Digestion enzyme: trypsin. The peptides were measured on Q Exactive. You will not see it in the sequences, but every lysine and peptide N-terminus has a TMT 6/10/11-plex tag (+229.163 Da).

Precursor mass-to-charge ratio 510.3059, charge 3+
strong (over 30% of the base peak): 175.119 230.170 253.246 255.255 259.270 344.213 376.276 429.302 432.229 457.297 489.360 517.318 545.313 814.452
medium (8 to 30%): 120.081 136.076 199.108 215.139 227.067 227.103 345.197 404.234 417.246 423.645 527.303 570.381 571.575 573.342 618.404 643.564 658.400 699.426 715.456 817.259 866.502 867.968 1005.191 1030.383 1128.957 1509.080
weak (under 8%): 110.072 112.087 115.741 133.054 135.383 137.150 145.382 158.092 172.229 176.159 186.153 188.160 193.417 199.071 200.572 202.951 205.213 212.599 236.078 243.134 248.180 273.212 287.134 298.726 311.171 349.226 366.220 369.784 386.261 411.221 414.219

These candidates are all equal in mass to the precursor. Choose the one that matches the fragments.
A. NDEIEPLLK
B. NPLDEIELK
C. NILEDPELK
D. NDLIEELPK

It is C, NILEDPELK. A count of matched b and y ions gives 3 for A, 4 for B, 9 for C and 4 for D.

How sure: 99%
Interpreted peaks: {"230.170": "tag ion", "344.213": "b1", "349.226": "y4-H2O^2+", "376.276": "y1", "429.302": "a2", "457.297": "b2", "489.360": "y2", "570.381": "b3", "618.404": "y3", "699.426": "b4", "715.456": "y4", "814.452": "b5"}